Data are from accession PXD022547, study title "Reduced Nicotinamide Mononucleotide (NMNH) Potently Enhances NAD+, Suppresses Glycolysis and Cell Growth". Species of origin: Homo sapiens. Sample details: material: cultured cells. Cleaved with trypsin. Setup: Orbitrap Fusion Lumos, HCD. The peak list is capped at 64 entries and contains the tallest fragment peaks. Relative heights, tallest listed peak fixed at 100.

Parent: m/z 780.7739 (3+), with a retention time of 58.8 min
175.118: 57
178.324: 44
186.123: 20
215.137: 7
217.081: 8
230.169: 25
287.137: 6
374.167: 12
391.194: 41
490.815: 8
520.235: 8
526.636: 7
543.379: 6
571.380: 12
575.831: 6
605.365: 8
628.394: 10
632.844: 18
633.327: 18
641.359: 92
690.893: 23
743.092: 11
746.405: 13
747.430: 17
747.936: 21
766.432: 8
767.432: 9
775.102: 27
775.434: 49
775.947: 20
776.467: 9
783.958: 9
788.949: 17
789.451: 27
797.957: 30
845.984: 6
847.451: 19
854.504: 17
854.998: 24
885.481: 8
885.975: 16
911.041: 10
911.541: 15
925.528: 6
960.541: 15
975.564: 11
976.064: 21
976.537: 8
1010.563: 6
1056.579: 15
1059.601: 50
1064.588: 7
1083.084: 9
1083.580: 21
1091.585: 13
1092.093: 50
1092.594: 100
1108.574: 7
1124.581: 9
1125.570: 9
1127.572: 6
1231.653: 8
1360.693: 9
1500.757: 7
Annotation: y1 = 175.118; a2 = 186.123; int LT = 215.137; int ES = 217.081; tag ion = 230.169; y2-NH3 = 287.137; y3-NH3 = 374.167; y3 = 391.194; b7++ = 490.815; y4 = 520.235; a3 = 543.379; b3 = 571.380; b4 = 628.394; b10-NH3++ = 632.844; y5 = 633.327; b10++ = 641.359; b11++ = 690.893; y6 = 746.405; b12++ = 747.430; b12++ iso1 = 747.936; prec-NH3+++ = 775.102; prec-NH3+++ iso1 = 775.434; b13-H2O++ = 788.949; b13-NH3++ = 789.451; b13++ = 797.957; b14-NH3++ = 845.984; y7 = 847.451; b14++ = 854.504; b14++ iso1 = 854.998; y16++ = 885.481; y16++ iso1 = 885.975; b15++ = 911.041; b15++ iso1 = 911.541; y8 = 960.541; b16++ = 975.564; b16++ iso1 = 976.064; b17-NH3++ = 1010.563; y9 = 1059.601; y11 = 1231.653; y12 = 1360.693
Possible peptides:
1. NVK(+229.16)GPVREGDVLTLLESER (prob. 99%)
Mods: a TMT 6/10/11-plex tag on K3
Chemical formula: C98[13C]4H175N28[15N]O33
Precursor mass error: -0.6 ppm
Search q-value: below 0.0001
Protein: Small ribosomal subunit protein eS28 (RPS28, P62857)
Residues: 45-63
Organism: Homo sapiens
Stretches of unproven order: N1-K3, P5-R7, G9-D10, S17-E18